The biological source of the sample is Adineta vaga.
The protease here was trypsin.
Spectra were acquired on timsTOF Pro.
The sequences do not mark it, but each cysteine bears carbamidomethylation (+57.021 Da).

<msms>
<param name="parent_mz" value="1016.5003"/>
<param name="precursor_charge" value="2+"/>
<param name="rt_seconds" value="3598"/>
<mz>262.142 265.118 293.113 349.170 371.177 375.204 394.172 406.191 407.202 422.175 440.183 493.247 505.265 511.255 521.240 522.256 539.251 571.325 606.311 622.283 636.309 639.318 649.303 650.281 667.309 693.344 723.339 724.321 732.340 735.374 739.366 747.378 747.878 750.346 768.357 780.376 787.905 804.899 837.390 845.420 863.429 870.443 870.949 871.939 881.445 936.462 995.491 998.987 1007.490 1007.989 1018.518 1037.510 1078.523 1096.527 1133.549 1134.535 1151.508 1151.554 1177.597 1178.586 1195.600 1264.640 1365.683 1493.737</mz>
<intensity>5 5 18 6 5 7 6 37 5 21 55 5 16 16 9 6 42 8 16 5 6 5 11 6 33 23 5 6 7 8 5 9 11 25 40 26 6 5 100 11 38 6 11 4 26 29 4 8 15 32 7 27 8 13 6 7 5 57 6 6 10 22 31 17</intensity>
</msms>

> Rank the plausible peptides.
EYFVQTINTVGSSTVGSDK
Confidence: confident, 99%

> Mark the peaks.
| m/z | ion |
|---|---|
| 262.142 | y2 |
| 349.170 | y3 |
| 406.191 | y4 |
| 505.265 | y5 |
| 606.311 | y6 |
| 693.344 | y7 |
| 780.376 | y8 |
| 837.390 | y9 |
| 936.462 | y10 |
| 1037.510 | y11 |
| 1151.554 | y12 |
| 1264.640 | y13 |
| 1365.683 | y14 |
| 1493.737 | y15 |
| 747.378 | y15^2 |
| 870.443 | y17^2 |
| 293.113 | b2 |
| 440.183 | b3 |
| 539.251 | b4 |
| 667.309 | b5 |
| 768.357 | b6 |
| 881.445 | b7 |
| 995.491 | b8 |
| 1096.527 | b9 |
| 1195.600 | b10 |
| 1133.549 | y12-18 |
| 1134.535 | y12-17 |
| 787.905 | y16-18^2 |
| 422.175 | b3-18 |
| 521.240 | b4-18 |
| 649.303 | b5-18 |
| 650.281 | b5-17 |
| 750.346 | b6-18 |
| 863.429 | b7-18 |
| 1078.523 | b9-18 |
| 1177.597 | b10-18 |
| 1178.586 | b10-17 |
| 265.118 | a2 |
| 511.255 | a4 |
| 639.318 | a5 |
| 1007.490 | p-18^2 |
| 1007.989 | p-17^2 |
| 375.204 | int FVQ |
| 747.878 | y15^2+i |
| 870.949 | y17^2+i |